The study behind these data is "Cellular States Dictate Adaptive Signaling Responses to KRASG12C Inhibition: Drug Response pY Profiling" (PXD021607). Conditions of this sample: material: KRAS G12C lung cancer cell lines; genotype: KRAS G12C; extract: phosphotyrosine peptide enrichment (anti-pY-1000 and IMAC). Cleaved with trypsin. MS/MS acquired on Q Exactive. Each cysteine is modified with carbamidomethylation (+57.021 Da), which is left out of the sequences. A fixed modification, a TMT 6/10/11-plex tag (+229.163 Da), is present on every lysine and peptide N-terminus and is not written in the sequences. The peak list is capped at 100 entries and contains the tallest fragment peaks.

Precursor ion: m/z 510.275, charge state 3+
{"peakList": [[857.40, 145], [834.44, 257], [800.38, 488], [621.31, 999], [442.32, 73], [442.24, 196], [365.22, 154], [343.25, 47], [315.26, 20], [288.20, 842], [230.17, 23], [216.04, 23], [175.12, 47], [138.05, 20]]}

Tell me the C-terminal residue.
That is arginine (R).

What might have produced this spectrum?
LVY[Phospho]DGIRDIR
Match confidence: 99%

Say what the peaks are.
y1 at 175.12; imm. Y(ph) at 216.04; tag ion at 230.17; y2 at 288.20; a1 at 315.26; b1 at 343.25; y6++ at 365.22; int DGIR at 442.24; b2 at 442.32; b8++ at 621.31; b4 at 800.38; b5 at 857.40